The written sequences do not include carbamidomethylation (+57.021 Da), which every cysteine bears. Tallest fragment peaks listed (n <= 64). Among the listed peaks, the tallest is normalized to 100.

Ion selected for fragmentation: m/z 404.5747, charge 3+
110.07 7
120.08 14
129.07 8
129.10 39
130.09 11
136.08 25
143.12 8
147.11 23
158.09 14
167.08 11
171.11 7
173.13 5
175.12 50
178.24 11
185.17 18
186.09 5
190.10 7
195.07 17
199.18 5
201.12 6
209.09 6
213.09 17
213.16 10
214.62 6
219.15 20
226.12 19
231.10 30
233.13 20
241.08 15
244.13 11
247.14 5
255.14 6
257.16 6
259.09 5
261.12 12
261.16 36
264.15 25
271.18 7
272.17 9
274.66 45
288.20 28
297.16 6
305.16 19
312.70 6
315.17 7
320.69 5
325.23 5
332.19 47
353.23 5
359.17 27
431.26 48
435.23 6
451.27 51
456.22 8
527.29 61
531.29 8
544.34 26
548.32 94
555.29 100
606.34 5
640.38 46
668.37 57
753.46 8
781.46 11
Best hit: SDRPVILVANK (99%)
Formula: C53H94N16O16; Precursor mass error: -0.9 ppm; Bond coverage: 8 of 10; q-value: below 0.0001; Precursor neutral mass: 1210.702 Da; Order not shown by the fragments: S1-R3
Fragment matches:
y1-H2O	129.10
y1-NH3	130.09
y1	147.11
y2-NH3	244.13
y2	261.16
y3-NH3	315.17
y3	332.19
RPV internal	353.23
b3	359.17
y4	431.26
b4	456.22
a5	527.29
y5	544.34
b5	555.29
a6	640.38
b6	668.37
a7	753.46
b7	781.46

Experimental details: Organism: Moorella thermoacetica ATCC 39073. The enzyme used for digestion was trypsin. Spectra from Orbitrap Fusion Lumos, fragmentation method HCD.